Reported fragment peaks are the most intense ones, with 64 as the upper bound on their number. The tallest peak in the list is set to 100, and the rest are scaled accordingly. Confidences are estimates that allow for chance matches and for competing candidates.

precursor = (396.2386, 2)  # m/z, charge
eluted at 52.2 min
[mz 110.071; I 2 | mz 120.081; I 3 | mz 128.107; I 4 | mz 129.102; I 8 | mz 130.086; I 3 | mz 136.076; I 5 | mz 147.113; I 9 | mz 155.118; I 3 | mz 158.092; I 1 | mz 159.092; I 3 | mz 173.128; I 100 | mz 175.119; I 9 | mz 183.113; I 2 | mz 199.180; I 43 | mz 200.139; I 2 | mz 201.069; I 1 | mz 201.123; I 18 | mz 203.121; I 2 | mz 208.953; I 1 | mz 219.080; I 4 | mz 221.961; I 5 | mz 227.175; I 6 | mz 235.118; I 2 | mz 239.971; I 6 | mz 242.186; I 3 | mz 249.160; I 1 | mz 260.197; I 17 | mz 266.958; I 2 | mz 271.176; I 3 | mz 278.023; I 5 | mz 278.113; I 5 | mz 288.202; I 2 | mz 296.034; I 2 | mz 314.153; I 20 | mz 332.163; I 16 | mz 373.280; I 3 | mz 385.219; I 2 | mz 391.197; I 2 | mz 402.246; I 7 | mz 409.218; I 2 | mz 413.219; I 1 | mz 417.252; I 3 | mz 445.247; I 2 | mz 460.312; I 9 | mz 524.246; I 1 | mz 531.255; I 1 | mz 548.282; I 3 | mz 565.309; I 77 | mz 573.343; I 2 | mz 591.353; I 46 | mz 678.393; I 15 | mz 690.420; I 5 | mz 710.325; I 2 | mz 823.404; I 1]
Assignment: TVMSIIK 99%
Modified residues: none
Chemical formula: C35H66N8O10S
Calculated monoisotopic mass: 790.4623 Da
Precursor mass error: +0.5 ppm
Intensity explained: 63%
Backbone bonds with an ion: 6 of 6
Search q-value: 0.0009
Protein: UDP-N-acetylglucosamine diphosphorylase (A0A0F7SUD9)
Residues: 247-253
Neutral mass: 790.463 Da
Residues whose order the peaks leave open: none
Identified fragments:
129.102: y1-H2O
130.086: y1-NH3
147.113: y1
173.128: a2
183.113: b2-H2O
199.180: II-CO internal
201.069: MS-H2O internal
201.123: b2
219.080: MS internal
227.175: II internal
242.186: y2-H2O
260.197: y2
314.153: b3-H2O
332.163: b3
373.280: y3
445.247: MSII internal
460.312: y4
573.343: y5-H2O
591.353: y5
690.420: y6
Likely co-fragmented peptide: KPHIWDFSR (3+, m/z 395.88): y1 175.119, y3 409.218, y4 524.246, y5 710.325, y6 823.404

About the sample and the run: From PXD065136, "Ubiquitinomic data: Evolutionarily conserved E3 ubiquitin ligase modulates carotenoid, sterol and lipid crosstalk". The sample is from Phaffia rhodozyma. Conditions of this sample: strain: CBS 6938; genotype: wild type; material: cells; time: 12 h culture; extract: K-ε-GG ubiquitin remnant peptide enrichment. Enzyme: trypsin. Instrument = Q Exactive HF-X; fragmentation = HCD.